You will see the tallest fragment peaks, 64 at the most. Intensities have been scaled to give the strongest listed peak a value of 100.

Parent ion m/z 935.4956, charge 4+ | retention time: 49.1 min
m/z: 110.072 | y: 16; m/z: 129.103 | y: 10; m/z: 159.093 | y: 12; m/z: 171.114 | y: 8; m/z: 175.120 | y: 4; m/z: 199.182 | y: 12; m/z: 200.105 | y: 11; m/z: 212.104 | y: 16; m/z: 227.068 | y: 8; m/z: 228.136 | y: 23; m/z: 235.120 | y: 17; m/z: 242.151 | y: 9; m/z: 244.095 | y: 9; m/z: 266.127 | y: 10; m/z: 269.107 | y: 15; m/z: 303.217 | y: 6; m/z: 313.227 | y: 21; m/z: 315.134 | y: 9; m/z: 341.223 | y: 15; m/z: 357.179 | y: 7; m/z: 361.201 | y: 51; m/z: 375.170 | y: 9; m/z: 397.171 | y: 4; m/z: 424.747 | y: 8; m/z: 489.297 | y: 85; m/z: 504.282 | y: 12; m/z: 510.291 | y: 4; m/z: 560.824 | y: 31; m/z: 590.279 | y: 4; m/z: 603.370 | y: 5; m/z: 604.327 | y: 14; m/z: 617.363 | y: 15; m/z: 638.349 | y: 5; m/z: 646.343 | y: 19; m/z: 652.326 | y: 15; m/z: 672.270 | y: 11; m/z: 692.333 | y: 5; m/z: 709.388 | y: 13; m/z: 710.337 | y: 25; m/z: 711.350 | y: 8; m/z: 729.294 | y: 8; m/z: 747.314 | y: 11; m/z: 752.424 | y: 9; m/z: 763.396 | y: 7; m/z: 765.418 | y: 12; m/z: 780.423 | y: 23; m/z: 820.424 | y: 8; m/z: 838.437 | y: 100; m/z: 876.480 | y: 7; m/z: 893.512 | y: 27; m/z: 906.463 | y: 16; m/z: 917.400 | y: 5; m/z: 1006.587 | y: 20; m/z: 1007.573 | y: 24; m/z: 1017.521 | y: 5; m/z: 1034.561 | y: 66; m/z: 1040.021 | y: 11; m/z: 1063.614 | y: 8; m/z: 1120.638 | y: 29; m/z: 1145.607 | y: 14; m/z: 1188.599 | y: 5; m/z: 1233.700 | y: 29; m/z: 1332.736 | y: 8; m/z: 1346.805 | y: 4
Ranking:
1. KLMHQAALLGGLIQDAPNYGWEVAQPVPHDWRK	0.99
PTMs: none
Theoretical neutral mass: 3737.9253 Da
Matched intensity: 71%
Protein match: Thioredoxin reductase 2, mitochondrial (TXNRD2, Q9NNW7)
Protein's organism: Homo sapiens
Order not shown by the fragments: K1-H4, Q14-A16, P17-E22, V23-Q25, P26-V27, P28-H29, R32-K33
Fragment annotation: 838.437 is y6 | 489.297 is y3 | 1034.561 is y8 | 560.824 is b11²⁺ | 1120.638 is b11 | 893.512 is b8 | 780.423 is b7 | 228.136 is int(LGG) | 1006.587 is b9 | 235.120 is int(PH) | 110.072 is H immonium | 212.104 is int(PN) | 617.363 is b12²⁺ | 269.107 is int(MH) | 341.223 is int(LLGG) | 604.327 is y4 | 1145.607 is y9-NH3 | 709.388 is b6 | 159.093 is W immonium | 747.314 is int(PNYGWE) | 1040.021 is y17²⁺ | 200.105 is int(QA) | 266.127 is int(HQ) | 129.103 is y1-H2O | 375.170 is int(PNY) | 752.424 is a7 | 242.151 is int(IQ) | 244.095 is int(QD) | 315.134 is int(QDA) | 1063.614 is b10 | 1332.736 is y11 | 820.424 is y6-H2O | 171.114 is int(LG) | 357.179 is int(IQD) | 763.396 is b7-NH3 | 876.480 is b8-NH3 | 303.217 is y2 | 638.349 is b5 | 692.333 is int(PHDWR) | 1017.521 is y8-NH3 | 397.171 is int(MHQ) | 510.291 is b4 | 1346.805 is b13

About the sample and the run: Organism: Homo sapiens. The proteins had been digested by trypsin. Ion dissociation was performed by HCD.